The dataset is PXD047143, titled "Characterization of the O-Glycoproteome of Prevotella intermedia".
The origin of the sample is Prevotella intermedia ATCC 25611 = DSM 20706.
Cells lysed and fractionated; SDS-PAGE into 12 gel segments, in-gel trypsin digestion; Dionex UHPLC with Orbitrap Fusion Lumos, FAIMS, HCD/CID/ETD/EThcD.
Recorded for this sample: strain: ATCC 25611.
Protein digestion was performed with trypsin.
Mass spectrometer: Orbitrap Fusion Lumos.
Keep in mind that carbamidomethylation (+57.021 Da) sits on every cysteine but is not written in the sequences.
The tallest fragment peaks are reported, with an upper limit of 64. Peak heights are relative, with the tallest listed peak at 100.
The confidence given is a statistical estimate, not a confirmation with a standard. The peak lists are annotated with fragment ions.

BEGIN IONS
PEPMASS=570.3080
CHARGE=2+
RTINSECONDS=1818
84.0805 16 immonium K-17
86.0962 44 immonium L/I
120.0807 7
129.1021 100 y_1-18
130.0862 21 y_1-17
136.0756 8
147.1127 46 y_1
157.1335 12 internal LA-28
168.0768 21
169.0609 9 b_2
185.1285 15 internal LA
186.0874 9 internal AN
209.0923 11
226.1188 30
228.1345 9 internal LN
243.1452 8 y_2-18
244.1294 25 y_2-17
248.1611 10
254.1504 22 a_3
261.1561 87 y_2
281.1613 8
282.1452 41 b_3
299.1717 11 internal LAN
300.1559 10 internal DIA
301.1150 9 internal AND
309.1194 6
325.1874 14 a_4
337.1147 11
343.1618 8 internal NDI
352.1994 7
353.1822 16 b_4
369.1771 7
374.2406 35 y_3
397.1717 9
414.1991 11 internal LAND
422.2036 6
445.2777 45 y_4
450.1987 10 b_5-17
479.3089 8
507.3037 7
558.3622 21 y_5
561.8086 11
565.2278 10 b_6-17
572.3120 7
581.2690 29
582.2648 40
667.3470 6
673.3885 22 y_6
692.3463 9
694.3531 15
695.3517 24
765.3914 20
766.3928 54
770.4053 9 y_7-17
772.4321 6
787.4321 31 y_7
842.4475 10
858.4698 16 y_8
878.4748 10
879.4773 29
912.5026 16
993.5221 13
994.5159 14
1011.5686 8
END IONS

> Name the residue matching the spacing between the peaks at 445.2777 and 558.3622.
The peaks are 113.0845 apart, matching leucine or isoleucine (L/I) with residue mass 113.0841.

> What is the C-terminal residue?
K, that is, lysine.

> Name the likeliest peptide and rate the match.
[Gln->pyro-Glu]-QGLANDIALNK
Certainty: 0.99

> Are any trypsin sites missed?
No missed cleavages.